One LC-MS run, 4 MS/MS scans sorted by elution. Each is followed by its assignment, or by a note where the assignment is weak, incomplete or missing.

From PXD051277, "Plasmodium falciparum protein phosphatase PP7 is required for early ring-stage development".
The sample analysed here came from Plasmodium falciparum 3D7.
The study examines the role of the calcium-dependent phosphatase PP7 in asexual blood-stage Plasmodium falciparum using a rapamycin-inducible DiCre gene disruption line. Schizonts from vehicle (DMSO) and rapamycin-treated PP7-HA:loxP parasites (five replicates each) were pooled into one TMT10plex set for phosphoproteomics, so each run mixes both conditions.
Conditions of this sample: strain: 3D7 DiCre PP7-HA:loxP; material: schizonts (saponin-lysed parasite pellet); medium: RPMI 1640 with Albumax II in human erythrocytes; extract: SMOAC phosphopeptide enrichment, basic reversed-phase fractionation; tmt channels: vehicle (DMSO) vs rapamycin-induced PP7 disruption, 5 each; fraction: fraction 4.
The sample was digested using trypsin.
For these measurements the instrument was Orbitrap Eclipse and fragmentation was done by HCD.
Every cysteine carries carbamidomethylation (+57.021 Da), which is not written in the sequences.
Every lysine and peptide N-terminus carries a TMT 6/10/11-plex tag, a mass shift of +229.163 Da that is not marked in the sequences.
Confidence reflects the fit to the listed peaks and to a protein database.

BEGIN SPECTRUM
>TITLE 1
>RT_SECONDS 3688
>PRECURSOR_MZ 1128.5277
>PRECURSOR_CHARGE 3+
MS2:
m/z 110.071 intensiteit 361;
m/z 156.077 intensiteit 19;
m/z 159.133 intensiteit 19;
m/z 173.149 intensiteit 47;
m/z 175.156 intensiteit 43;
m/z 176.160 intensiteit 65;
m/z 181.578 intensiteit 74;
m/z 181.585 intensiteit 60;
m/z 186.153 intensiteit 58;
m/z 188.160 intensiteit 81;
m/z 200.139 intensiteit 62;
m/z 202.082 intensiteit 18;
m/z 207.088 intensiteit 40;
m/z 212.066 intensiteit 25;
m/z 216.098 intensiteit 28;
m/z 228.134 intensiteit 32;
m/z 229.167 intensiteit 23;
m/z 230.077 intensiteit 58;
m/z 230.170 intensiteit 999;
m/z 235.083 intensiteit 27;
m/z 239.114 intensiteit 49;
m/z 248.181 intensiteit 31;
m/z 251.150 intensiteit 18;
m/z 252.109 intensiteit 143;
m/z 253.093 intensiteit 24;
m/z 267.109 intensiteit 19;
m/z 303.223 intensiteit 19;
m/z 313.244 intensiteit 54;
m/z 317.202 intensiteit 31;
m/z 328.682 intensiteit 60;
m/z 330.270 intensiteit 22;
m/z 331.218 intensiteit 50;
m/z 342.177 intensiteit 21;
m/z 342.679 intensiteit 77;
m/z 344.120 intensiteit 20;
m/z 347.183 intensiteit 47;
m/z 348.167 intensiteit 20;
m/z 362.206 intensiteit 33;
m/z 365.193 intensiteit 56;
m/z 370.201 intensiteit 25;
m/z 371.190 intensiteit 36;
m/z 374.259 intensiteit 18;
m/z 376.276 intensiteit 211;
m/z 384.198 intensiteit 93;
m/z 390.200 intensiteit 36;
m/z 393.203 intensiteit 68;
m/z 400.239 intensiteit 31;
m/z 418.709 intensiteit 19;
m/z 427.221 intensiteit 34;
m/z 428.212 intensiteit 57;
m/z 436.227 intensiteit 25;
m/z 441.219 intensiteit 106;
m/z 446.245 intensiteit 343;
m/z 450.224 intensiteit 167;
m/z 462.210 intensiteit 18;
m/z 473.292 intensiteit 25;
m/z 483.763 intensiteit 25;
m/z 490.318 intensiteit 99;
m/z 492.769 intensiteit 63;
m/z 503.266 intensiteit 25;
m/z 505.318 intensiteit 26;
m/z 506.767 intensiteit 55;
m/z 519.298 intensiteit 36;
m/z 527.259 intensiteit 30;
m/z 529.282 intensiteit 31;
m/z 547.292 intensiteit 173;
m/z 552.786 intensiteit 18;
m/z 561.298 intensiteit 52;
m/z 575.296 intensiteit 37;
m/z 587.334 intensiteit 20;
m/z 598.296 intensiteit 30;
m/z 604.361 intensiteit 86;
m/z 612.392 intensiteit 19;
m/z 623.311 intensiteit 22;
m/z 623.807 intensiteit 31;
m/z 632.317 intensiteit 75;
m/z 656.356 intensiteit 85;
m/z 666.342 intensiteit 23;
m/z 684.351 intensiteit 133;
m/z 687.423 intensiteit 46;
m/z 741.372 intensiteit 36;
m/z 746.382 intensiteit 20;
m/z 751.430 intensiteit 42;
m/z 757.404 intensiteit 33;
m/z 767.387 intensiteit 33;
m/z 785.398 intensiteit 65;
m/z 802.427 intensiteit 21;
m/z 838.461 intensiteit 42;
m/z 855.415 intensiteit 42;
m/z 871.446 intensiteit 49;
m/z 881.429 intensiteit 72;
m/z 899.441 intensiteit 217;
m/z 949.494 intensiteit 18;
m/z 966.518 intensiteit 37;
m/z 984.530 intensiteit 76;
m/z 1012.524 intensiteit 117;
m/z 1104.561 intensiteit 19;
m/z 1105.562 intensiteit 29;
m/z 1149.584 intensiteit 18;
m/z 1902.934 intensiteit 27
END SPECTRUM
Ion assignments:
y1 +K	376.276
y2 +N	490.318
y3 +N	604.361
y4 +F	751.430
y5 +S	838.461
y6 +Q	966.518
y6^2+	483.763
b1 +T	331.218
b2 +D	446.245
b3 +T	547.292
b4 +H	684.351
b4^2+	342.679
b5 +T	785.398
b5^2+	393.203
b6 +N	899.441
b6^2+	450.224
b7 +I	1012.524
b7^2+	506.767
b8 +H	1149.584
b8^2+	575.296
b9^2+ +N	632.317
y2-NH3	473.292
y3-NH3	587.334
y6-NH3	949.494
b3-H2O	529.282
b4-H2O	666.342
b5-H2O	767.387
b5-H2O^2+	384.198
b6-H2O	881.429
b6-H2O^2+	441.219
b9-H2O^2+	623.311
b9-NH3^2+	623.807
a1	303.223
a3	519.298
a4	656.356
a5	757.404
a6	871.446
a7	984.530
internal NI-CO	200.139
internal ND-CO	202.082
internal TN	216.098
internal NI	228.134
internal ND	230.077
internal TH	239.114
internal IH	251.150
internal HN	252.109
internal NIN	342.177
internal NDN	344.120
internal NIH	365.193
immonium H	110.071
whole tag	230.170
Candidate sequences: {"TDTHTNIHNINDNIENS[Phospho]SSQSFNNK isolated at M+1": 0.40, "TDTHTNIHNINDNIENSSS[Phospho]QSFNNK isolated at M+1": 0.25, "TDTHTNIHNINDNIENSS[Phospho]SQSFNNK isolated at M+1": 0.25}

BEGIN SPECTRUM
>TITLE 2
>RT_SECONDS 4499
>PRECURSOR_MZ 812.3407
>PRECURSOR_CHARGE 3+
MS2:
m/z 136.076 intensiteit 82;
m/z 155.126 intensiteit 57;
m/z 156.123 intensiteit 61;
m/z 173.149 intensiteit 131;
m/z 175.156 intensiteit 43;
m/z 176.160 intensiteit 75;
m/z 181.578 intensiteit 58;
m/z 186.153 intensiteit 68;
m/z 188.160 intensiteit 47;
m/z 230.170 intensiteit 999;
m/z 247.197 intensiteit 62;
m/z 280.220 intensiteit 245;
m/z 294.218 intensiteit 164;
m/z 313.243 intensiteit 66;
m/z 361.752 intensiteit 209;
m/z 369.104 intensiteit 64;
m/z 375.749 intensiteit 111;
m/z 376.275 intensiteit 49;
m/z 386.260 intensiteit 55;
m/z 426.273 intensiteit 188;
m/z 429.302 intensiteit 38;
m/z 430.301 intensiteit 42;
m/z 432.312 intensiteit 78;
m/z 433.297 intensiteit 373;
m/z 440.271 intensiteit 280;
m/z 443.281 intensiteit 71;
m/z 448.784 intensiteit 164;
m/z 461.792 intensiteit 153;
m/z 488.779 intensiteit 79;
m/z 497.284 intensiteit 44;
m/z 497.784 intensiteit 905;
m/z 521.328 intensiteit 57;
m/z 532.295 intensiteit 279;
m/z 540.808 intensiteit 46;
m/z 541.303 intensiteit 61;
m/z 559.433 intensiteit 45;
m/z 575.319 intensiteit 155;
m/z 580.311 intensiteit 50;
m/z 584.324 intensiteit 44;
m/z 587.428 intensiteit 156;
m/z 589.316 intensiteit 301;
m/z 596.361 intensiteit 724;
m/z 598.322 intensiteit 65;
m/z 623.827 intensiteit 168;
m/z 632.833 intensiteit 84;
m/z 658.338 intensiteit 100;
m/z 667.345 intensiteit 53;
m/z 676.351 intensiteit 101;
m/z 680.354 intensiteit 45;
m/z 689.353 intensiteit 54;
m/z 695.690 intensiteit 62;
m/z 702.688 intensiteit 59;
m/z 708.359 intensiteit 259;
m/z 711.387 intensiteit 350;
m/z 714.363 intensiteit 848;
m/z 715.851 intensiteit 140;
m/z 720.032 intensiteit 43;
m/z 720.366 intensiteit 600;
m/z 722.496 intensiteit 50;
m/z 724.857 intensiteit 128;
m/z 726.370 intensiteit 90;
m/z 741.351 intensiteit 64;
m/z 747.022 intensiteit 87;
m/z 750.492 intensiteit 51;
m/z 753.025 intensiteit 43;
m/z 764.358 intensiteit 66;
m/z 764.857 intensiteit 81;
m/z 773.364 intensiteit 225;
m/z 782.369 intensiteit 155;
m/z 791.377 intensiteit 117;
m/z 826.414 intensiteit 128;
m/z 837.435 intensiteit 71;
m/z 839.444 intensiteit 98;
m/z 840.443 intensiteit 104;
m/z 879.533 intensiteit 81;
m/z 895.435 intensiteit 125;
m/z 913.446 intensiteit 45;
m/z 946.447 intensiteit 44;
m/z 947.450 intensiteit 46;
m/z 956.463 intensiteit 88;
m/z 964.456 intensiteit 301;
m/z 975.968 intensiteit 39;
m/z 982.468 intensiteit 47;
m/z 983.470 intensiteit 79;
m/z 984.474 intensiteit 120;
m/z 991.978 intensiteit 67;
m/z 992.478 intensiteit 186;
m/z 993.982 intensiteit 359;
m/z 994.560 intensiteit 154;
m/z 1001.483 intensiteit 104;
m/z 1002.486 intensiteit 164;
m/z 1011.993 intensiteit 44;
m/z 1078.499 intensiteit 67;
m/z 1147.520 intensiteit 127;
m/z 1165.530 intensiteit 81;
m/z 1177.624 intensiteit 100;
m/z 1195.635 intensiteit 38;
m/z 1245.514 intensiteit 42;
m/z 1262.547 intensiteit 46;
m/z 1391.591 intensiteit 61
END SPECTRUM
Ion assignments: -
Candidate sequences: unidentified

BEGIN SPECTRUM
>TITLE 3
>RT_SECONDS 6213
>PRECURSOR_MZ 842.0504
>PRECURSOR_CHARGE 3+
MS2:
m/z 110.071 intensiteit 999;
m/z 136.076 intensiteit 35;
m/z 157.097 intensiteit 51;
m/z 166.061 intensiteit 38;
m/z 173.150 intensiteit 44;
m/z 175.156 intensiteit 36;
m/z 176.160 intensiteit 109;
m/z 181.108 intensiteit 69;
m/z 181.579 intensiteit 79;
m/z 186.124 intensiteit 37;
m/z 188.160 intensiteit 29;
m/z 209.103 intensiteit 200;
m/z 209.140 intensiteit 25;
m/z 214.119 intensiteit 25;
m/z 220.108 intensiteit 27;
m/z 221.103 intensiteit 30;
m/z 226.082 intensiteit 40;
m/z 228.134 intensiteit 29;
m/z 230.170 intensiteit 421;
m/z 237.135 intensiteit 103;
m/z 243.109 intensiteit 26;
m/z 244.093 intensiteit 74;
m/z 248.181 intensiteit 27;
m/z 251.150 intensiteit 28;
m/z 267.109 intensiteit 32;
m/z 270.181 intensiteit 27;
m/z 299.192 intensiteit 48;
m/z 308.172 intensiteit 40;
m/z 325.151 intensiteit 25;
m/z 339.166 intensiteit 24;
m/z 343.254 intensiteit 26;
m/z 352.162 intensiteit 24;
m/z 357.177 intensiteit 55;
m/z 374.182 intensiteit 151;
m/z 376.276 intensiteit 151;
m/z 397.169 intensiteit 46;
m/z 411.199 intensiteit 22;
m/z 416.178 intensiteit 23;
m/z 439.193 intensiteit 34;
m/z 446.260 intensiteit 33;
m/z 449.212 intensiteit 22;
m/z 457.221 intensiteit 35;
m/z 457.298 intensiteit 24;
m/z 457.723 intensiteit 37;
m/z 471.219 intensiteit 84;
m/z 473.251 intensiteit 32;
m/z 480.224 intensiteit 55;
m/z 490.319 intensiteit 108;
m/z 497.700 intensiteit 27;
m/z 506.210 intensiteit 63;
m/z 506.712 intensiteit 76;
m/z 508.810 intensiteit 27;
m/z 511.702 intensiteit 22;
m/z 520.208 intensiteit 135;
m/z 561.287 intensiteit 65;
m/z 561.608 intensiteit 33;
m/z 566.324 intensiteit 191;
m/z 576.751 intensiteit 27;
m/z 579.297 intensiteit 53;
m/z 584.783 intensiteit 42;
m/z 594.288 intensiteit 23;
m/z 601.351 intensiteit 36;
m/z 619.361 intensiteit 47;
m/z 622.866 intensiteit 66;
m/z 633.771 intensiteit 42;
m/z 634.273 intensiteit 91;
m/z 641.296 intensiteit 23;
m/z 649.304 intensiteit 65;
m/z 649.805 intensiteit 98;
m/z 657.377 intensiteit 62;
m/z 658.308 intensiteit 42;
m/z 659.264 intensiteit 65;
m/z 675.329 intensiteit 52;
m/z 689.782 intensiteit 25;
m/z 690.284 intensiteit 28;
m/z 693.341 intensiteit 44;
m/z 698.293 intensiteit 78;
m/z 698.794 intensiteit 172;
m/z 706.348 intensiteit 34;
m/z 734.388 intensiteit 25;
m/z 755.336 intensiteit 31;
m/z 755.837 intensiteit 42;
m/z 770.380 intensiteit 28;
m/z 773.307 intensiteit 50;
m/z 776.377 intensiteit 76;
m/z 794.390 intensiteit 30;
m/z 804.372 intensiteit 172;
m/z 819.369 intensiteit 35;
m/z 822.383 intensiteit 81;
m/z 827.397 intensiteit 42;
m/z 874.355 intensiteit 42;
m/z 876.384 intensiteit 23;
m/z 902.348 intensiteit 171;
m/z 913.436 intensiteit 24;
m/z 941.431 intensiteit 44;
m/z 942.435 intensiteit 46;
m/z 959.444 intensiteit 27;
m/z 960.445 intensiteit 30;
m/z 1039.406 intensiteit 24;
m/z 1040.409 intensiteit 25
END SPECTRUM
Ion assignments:
y3 +HAF	374.182
y4 +V	473.251
b1 +S[Phospho]	397.169
b3 +FD	659.264
b4 +N	773.307
b5 +E	902.348
b6 +H	1039.406
b6^2+	520.208
b7^2+ +L	576.751
b8^2+ +N	633.771
b9^2+ +E	698.293
b2-H3PO4	446.260
b3-H3PO4	561.287
b4-H3PO4	675.329
b5-H3PO4	804.372
b6-H3PO4	941.431
b6-H3PO4^2+	471.219
b8-H3PO4^2+	584.783
b9-H3PO4^2+	649.304
b9-NH3^2+	689.782
a5	874.355
internal VHA	308.172
internal LNE-H2O	339.166
internal DVH	352.162
internal LNE	357.177
internal NVSD	416.178
internal SDVH	439.193
immonium H	110.071
whole tag	230.170
b9-H3PO4^2+ isotope	649.805
b9-NH3^2+ isotope	690.284
b6-H3PO4 isotope	942.435
b6 isotope	1040.409
Candidate sequences: {"S[Phospho]FDNEHLNEIQNVSDVHAF": 0.99}
Precursor mass error: +0.9 ppm
Residues whose order the peaks leave open: F2-D3, I10-D15, H17-F19

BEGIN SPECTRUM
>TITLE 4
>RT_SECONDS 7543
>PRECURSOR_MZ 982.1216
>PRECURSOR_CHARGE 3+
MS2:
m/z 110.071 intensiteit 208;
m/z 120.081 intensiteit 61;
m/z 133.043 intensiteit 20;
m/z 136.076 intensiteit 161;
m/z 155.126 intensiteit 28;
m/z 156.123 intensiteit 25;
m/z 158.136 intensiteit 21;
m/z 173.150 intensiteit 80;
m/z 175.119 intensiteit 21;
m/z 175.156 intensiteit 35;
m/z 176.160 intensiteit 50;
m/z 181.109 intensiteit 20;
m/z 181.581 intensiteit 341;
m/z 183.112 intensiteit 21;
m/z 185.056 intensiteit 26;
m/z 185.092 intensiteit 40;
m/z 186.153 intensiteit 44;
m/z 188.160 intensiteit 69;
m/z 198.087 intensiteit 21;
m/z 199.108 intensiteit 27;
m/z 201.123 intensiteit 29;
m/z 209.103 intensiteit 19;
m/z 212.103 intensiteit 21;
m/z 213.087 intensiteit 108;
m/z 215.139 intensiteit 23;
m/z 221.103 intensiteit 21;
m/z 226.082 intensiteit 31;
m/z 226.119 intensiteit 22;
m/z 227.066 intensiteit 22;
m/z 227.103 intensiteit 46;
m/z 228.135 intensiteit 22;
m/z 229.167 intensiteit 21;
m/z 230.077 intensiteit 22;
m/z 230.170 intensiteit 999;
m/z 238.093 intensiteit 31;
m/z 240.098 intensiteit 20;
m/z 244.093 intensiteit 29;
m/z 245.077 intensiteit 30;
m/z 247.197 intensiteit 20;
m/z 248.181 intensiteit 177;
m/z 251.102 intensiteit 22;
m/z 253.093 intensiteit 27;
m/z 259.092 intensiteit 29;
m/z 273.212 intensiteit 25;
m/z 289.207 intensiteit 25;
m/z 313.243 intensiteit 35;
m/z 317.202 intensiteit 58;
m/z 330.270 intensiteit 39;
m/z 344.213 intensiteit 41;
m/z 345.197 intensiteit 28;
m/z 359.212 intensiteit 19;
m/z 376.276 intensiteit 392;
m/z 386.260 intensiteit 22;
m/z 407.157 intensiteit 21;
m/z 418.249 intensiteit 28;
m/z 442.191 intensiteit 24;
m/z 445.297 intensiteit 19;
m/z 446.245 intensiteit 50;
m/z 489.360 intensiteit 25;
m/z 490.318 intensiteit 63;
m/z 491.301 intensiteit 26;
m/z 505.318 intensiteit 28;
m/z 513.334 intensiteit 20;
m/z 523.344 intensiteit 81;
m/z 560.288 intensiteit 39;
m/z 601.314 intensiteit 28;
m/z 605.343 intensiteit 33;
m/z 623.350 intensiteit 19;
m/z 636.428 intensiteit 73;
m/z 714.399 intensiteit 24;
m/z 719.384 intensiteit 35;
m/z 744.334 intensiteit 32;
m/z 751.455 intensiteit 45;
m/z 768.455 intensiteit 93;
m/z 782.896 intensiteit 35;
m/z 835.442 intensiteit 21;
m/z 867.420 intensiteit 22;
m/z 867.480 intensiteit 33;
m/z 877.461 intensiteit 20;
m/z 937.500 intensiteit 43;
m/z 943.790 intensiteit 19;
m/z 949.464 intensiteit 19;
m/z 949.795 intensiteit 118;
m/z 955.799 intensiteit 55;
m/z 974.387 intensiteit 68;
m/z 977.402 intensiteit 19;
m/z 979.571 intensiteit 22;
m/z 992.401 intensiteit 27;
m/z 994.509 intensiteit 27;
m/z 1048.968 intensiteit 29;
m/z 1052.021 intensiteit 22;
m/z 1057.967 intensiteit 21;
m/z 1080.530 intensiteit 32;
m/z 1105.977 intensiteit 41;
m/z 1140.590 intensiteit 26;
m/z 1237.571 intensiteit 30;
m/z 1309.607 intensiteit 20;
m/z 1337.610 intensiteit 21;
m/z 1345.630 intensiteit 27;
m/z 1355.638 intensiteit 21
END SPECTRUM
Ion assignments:
y1 +K	376.276
y2 +F	523.344
y3 +I	636.428
y4 +D	751.455
y6 +ID	979.571
b1 +S	317.202
b2 +E	446.245
b3 +N	560.288
b7	992.401
b5-H2O	744.334
b7-H2O	974.387
a1	289.207
a2	418.249
immonium F	120.081
immonium C(cam)	133.043
immonium Y	136.076
whole tag	230.170
Candidate sequences: {"SENSDDDVNRSY[Phospho]LCIDDIFK isolated at M+1": 0.55, "SENSDDDVNRS[Phospho]YLCIDDIFK isolated at M+1": 0.20, "SENS[Phospho]DDDVNRSYLCIDDIFK isolated at M+1": 0.15}